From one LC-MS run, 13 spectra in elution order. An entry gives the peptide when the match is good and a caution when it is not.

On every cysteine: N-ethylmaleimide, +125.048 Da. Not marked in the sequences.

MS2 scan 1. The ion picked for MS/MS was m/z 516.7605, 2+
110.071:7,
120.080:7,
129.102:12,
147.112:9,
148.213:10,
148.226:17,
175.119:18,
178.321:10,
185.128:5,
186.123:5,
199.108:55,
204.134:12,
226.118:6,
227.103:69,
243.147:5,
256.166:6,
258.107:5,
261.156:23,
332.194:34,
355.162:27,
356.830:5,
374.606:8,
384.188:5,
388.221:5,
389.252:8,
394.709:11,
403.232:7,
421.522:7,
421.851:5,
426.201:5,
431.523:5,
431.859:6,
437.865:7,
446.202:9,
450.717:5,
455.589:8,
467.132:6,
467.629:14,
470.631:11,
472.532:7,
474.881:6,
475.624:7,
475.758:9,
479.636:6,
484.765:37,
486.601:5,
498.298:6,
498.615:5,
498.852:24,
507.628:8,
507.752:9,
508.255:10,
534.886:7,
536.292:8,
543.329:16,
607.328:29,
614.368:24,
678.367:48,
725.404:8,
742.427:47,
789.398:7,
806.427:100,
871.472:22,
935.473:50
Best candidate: PEQAAM(+15.99)TIR (confidence 0.99)
Calculated mass: 1031.5070 Da
Precursor mass error: -0.5 ppm
Intensity explained: 61%
Ion assignments: 175.12 y1, 199.11 a2, 227.10 b2, 355.16 b3, 389.25 y3, 394.71 y7-H2O^2+, 426.20 b4, 484.77 precursor-CH4SO^2+, 507.75 precursor-H2O^2+, 508.26 precursor-NH3^2+, 536.29 y4, 543.33 y5-CH4SO, 607.33 y5, 614.37 y6-CH4SO, 678.37 y6, 742.43 y7-CH4SO, 789.40 y7-NH3, 806.43 y7, 871.47 y8-CH4SO, 935.47 y8

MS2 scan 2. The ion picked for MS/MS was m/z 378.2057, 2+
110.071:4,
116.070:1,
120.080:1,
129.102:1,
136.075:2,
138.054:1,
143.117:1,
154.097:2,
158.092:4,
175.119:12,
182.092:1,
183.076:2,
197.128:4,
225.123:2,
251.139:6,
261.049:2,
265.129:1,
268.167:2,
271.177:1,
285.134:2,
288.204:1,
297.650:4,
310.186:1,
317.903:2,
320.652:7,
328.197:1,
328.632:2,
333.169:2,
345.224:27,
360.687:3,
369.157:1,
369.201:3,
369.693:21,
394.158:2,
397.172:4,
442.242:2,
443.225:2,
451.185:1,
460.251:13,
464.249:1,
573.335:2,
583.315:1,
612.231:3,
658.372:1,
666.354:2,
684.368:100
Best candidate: AQ(-17.03)LDGLR (confidence 0.75); else something else (confidence 0.25)
Ion assignments: 158.09 y1-NH3, 175.12 y1, 183.08 b2, 197.13 int Q(-17.03)L-CO, 225.12 int Q(-17.03)L, 268.17 a3, 271.18 y2-NH3, 288.20 y2, 328.20 y3-NH3, 345.22 y3, 369.20 precursor-H2O^2+, 369.69 precursor-NH3^2+, 394.16 b4-NH3, 397.17 int Q(-17.03)LDG, 442.24 y4-H2O, 443.23 y4-NH3, 451.19 b5-NH3, 460.25 y4, 573.34 y5, 666.35 y6-H2O, 684.37 y6

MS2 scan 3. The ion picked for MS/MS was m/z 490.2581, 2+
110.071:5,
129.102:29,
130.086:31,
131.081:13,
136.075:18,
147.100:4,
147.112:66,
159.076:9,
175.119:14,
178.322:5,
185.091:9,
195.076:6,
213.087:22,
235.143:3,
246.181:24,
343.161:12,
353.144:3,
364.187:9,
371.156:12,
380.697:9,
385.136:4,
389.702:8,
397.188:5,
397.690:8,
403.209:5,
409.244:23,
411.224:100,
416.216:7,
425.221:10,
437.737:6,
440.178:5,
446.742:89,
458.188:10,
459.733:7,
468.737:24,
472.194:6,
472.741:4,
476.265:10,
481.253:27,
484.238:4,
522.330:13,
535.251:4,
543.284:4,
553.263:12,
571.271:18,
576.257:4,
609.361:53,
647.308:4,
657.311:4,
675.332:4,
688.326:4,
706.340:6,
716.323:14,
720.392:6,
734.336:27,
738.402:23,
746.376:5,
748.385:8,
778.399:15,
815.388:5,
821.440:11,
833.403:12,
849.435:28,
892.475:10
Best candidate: SAT(-18.01)ESIYVK (confidence 0.90)
Calculated mass: 978.5022 Da
Precursor mass error: -0.6 ppm
Intensity explained: 76%
Ion assignments: 129.10 y1-H2O, 130.09 y1-NH3, 131.08 a2, 136.08 Y immonium, 147.11 y1, 159.08 b2, 185.09 int T(-18.01)E-CO, 195.08 int T(-18.01)E-H2O, 213.09 int T(-18.01)E, 246.18 y2, 343.16 a4, 353.14 b4-H2O, 364.19 int SIY, 371.16 b4, 409.24 y3, 411.22 y7^2+, 437.74 y8-H2O^2+, 440.18 b5-H2O, 446.74 y8^2+, 458.19 b5, 481.25 precursor-H2O^2+, 522.33 y4, 553.26 b6-H2O, 571.27 b6, 609.36 y5, 706.34 a7, 716.32 b7-H2O, 720.39 y6-H2O, 734.34 b7, 738.40 y6, 815.39 b8-H2O, 821.44 y7, 833.40 b8, 892.48 y8

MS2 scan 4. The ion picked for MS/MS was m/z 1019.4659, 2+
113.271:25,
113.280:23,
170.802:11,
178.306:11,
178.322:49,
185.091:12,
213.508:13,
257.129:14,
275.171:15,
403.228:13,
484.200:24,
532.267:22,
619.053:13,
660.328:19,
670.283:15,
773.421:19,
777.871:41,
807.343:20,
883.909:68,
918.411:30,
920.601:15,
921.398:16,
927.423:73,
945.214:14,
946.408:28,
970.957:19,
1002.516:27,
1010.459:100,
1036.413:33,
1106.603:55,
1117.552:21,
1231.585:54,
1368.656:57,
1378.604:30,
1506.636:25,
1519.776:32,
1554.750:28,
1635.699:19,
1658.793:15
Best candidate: PSSPDWHNDQTLQEQQK (confidence 0.99)
Calculated mass: 2036.9188 Da
Precursor mass error: -0.8 ppm
Intensity explained: 74%
Source protein: Glutamate synthase [NADH] (FGENESH: predicted gene_8.25, A0A0K3CF34)
Residues: 161-177
Ion assignments: 185.09 b2, 275.17 y2, 403.23 y3, 484.20 b5, 532.27 y4, 660.33 y5, 670.28 b6, 773.42 y6, 777.87 y12^2+, 807.34 b7, 883.91 y14^2+, 918.41 y15-H2O^2+, 921.40 b8, 927.42 y15^2+, 946.41 b16^2+, 970.96 y16^2+, 1002.52 y8, 1010.46 precursor-H2O^2+, 1036.41 b9, 1117.55 y9, 1231.59 y10, 1368.66 y11, 1378.60 b12, 1506.64 b13, 1554.75 y12, 1635.70 b14

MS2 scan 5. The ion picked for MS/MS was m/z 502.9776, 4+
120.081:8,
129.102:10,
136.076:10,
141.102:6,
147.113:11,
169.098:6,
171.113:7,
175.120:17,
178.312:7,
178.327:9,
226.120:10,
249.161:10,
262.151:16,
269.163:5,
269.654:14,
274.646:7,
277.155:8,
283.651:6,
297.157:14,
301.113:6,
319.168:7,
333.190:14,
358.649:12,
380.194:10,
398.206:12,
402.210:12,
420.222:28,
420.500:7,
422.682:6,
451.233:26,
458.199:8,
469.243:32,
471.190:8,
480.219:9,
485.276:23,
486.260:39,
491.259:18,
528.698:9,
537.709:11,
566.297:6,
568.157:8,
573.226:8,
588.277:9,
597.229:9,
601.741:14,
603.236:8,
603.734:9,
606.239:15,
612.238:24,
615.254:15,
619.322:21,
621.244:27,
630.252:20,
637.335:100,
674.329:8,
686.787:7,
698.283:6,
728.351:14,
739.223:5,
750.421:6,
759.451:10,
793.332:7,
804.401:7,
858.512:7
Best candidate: not identified

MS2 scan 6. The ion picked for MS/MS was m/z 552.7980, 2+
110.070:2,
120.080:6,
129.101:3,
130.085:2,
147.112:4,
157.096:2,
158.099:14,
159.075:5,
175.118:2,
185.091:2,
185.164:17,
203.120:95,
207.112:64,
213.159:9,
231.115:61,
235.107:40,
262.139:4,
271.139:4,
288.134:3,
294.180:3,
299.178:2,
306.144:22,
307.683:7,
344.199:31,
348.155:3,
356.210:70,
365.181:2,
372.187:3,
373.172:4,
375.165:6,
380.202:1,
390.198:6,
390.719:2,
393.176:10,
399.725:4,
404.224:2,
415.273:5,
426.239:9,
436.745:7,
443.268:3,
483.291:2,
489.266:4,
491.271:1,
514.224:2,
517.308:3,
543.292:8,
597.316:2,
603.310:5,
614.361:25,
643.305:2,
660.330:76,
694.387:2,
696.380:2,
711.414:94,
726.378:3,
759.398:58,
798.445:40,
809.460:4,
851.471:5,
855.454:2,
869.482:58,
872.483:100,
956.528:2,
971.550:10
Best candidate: SFASPPLASAR at M+1 (confidence 0.99)
Calculated mass: 1102.5771 Da
Intensity explained: 47%
Ion assignments: 120.08 F immonium, 157.10 int SP-CO, 159.08 int AS, 175.12 y1, 185.09 int SP, 207.11 a2, 235.11 b2, 288.13 b3-H2O, 306.14 b3, 307.68 y6^2+, 356.21 y7^2+, 365.18 a4, 375.17 b4-H2O, 390.72 y8-H2O^2+, 393.18 b4, 399.73 y8^2+, 404.22 y4, 426.24 y9-H2O^2+, 517.31 y5, 543.29 precursor-H2O^2+, 614.36 y6, 694.39 y7-NH3, 711.41 y7, 798.45 y8, 851.47 y9-H2O, 869.48 y9

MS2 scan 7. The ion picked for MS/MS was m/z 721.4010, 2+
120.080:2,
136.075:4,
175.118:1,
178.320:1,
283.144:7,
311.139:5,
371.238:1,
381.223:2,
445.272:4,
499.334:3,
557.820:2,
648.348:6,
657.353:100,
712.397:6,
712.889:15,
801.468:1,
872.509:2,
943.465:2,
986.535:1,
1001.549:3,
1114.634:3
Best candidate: YFLEAYRPVRK (confidence 0.90)
Calculated mass: 1440.7878 Da
Precursor mass error: -0.2 ppm
Intensity explained: 38%
Ion assignments: 120.08 F immonium, 136.08 Y immonium, 283.14 a2, 311.14 b2, 445.27 y7^2+, 499.33 y4, 557.82 y9-NH3^2+, 648.35 b10^2+, 712.40 precursor-H2O^2+, 712.89 precursor-NH3^2+, 801.47 y6-NH3, 872.51 y7-NH3, 943.47 b7, 1001.55 y8-NH3, 1114.63 y9-NH3

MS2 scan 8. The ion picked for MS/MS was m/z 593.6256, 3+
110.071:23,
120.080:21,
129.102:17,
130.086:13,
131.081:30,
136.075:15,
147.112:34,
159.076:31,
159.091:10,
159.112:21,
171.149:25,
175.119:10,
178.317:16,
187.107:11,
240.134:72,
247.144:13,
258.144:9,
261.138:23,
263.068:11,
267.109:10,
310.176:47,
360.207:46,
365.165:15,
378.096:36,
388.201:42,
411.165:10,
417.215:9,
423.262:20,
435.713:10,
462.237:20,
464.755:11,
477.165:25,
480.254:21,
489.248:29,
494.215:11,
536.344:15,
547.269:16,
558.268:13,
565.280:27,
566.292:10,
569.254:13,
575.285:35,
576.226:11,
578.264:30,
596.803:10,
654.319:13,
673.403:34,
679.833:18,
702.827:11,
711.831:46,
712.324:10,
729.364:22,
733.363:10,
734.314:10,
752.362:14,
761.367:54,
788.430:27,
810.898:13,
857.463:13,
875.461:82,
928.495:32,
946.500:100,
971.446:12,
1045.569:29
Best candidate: ASVVDDM(+15.99)VASN(+0.98)HLLYK (confidence 0.99)
Calculated mass: 1777.8557 Da
Precursor mass error: -0.4 ppm
Intensity explained: 63%
Ion assignments: 110.07 H immonium, 129.10 y1-H2O, 130.09 y1-NH3, 131.08 a2, 136.08 Y immonium, 147.11 y1, 159.08 b2, 159.11 int SV-CO, 187.11 int SV, 240.13 b3-H2O, 258.14 b3, 263.07 int DM(+15.99), 310.18 y2, 378.10 int DDM(+15.99), 423.26 y3, 477.17 int VDDM(+15.99), 536.34 y4, 569.25 b6-H2O, 596.80 y10^2+, 654.32 y11^2+, 673.40 y5, 679.83 y12-CH4SO^2+, 702.83 y12-H2O^2+, 711.83 y12^2+, 729.36 y13-CH4SO^2+, 752.36 y13-H2O^2+, 761.37 y13^2+, 788.43 y6, 810.90 y14^2+, 875.46 y7, 928.50 y8-H2O, 946.50 y8, 1045.57 y9

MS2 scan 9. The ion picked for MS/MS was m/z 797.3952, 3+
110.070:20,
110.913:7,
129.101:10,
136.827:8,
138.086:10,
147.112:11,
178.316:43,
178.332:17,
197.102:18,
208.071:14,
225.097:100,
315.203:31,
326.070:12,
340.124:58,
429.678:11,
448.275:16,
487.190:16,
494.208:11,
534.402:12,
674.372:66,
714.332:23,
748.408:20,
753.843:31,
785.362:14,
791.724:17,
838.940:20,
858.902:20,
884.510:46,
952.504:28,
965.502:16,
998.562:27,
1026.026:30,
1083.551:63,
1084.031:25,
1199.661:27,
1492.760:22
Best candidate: SHDFGGIAIDNHQNPLPESTLK (confidence 0.99)
Calculated mass: 2389.1662 Da
Precursor mass error: -1.0 ppm
Intensity explained: 72%
Ion assignments: 110.07 H immonium, 129.10 y1-H2O, 147.11 y1, 197.10 a2, 225.10 b2, 340.12 b3, 448.28 y4, 487.19 b4, 494.21 int NHQN, 674.37 y6, 714.33 b7, 753.84 b14^2+, 785.36 b8, 791.72 precursor-NH3^3+, 838.94 y15^2+, 858.90 b16^2+, 884.51 y8, 952.50 y18^2+, 998.56 y9, 1026.03 y19^2+, 1083.55 y20^2+, 1492.76 y13

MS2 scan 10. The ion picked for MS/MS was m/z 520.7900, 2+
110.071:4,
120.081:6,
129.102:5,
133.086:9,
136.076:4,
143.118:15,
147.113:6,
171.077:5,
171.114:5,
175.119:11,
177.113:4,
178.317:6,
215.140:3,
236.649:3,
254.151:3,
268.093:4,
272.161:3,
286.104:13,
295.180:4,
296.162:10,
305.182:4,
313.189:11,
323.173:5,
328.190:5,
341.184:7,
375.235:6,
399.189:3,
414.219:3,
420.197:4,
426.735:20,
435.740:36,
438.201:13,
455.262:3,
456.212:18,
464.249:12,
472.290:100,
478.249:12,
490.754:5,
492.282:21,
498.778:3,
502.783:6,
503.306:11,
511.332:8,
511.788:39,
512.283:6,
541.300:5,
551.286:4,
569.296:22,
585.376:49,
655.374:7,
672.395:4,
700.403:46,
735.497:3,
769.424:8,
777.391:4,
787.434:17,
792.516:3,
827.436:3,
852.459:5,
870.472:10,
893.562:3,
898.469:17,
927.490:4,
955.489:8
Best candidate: GLT(-18.01)SDLPSLR (confidence 0.75); else GLTS(-18.01)DLPSLR (confidence 0.15)
Too few site-determining ions to place the modification firmly.
Ion assignments under the best match: 143.12 a2, 171.08 int T(-18.01)S, 171.11 b2, 175.12 y1, 254.15 b3, 268.09 int T(-18.01)SD-H2O, 286.10 int T(-18.01)SD, 313.19 a4, 323.17 b4-H2O, 341.18 b4, 375.24 y3, 399.19 int LT(-18.01)SD, 426.74 y8-H2O^2+, 435.74 y8^2+, 438.20 b5-H2O, 455.26 y4-NH3, 456.21 b5, 472.29 y4, 492.28 y9^2+, 511.79 precursor-H2O^2+, 512.28 precursor-NH3^2+, 541.30 a6, 551.29 b6-H2O, 569.30 b6, 585.38 y5, 700.40 y6, 769.42 y7-H2O, 787.43 y7, 852.46 y8-H2O, 870.47 y8

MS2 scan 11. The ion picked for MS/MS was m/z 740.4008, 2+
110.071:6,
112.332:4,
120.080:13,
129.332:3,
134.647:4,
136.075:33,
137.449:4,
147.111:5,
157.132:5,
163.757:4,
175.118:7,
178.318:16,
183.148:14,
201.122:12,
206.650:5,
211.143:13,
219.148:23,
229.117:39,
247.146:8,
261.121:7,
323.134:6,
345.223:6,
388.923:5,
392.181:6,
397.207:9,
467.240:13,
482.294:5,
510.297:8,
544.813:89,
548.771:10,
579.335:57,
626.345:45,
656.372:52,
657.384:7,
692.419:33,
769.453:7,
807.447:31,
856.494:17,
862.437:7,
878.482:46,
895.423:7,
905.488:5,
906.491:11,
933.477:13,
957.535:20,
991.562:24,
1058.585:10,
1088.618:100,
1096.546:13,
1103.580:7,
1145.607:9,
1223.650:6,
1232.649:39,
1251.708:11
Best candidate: VEYPLADIPHAVR (confidence 0.99)
Calculated mass: 1478.7882 Da
Precursor mass error: -0.8 ppm
Intensity explained: 60%
Ion assignments: 110.07 H immonium, 136.08 Y immonium, 175.12 y1, 183.15 int PL-CO, 201.12 a2, 211.14 int PL, 229.12 b2, 261.12 int YP, 345.22 y3, 392.18 b3, 397.21 int PLAD, 544.81 y10^2+, 579.34 y5, 626.35 y11^2+, 692.42 y6, 807.45 y7, 878.48 y8, 991.56 y9, 1088.62 y10

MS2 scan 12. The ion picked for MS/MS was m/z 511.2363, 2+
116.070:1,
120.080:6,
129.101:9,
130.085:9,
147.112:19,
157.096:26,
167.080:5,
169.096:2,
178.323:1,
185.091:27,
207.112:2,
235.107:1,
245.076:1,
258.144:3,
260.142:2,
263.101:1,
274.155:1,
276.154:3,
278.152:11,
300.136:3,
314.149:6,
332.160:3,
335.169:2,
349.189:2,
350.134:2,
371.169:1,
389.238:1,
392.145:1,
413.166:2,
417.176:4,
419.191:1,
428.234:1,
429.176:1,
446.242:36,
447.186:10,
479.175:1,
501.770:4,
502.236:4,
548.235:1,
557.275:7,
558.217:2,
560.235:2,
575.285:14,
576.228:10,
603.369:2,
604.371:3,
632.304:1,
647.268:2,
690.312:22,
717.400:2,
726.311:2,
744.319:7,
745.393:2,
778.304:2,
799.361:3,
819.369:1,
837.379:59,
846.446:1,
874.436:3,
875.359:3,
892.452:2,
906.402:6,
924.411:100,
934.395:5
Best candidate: PSFDEPAMK (confidence 0.99)
Calculated mass: 1020.4586 Da
Precursor mass error: -0.6 ppm
Intensity explained: 88%
Ion assignments: 120.08 F immonium, 129.10 y1-H2O, 130.09 y1-NH3, 147.11 y1, 157.10 a2, 167.08 b2-H2O, 169.10 int PA, 185.09 b2, 207.11 int SF-CO, 235.11 int SF, 245.08 int DE, 260.14 y2-H2O, 263.10 int FD, 278.15 y2, 300.14 int PAM, 314.15 b3-H2O, 332.16 b3, 349.19 y3, 350.13 int SFD, 392.15 int FDE, 413.17 int DEPA, 419.19 y7^2+, 428.23 y4-H2O, 429.18 b4-H2O, 446.24 y4, 447.19 b4, 479.18 int SFDE, 548.24 a5, 557.28 y5-H2O, 558.22 b5-H2O, 575.29 y5, 576.23 b5, 690.31 y6, 726.31 b7-H2O, 744.32 b7, 819.37 y7-H2O, 837.38 y7, 875.36 b8, 906.40 y8-H2O, 924.41 y8

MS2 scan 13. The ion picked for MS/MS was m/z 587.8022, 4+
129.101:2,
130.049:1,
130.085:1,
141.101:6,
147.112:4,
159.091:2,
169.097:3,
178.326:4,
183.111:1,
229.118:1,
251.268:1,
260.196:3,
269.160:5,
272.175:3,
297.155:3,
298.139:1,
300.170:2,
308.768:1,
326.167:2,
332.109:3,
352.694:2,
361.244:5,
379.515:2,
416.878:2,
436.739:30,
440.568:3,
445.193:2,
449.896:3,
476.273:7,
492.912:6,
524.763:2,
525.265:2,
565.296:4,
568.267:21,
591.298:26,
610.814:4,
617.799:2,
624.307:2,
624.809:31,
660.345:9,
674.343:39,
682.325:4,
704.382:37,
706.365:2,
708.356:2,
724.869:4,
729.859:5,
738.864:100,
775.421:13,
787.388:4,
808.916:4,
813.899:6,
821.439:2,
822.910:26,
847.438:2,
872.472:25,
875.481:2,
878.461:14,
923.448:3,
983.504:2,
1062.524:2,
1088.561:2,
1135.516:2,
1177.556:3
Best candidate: LWN(+0.98)SQHRPDLVEPALDDTLK (confidence 0.65); else LWNSQ(+0.98)HRPDLVEPALDDTLK (confidence 0.30)
Too few site-determining ions to place the modification firmly.
Ion assignments under the best match: 129.10 y1-H2O, 130.09 y1-NH3, 141.10 int PA-CO, 147.11 y1, 159.09 W immonium, 169.10 int PA, 229.12 int DL, 260.20 y2, 272.18 a2, 298.14 int EPA, 300.17 b2, 332.11 int DDT, 352.69 y6^2+, 361.24 y3, 416.88 b10^3+, 436.74 y8^2+, 445.19 int LDDT, 449.90 b11^3+, 476.27 y4, 492.91 b12^3+, 525.27 b13^3+, 568.27 b9^2+, 591.30 y5, 624.81 b10^2+, 674.34 b11^2+, 704.38 y6, 729.86 b12-H2O^2+, 738.86 b12^2+, 775.42 y7, 787.39 b13^2+, 813.90 b14-H2O^2+, 822.91 b14^2+, 872.47 y8, 923.45 b7, 983.50 y9-H2O

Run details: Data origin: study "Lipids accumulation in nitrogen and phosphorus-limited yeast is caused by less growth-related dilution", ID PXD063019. The study covers Yarrowia lipolytica and Rhodotorula toruloides. The sample was digested using trypsin. Fragmentation mode: HCD.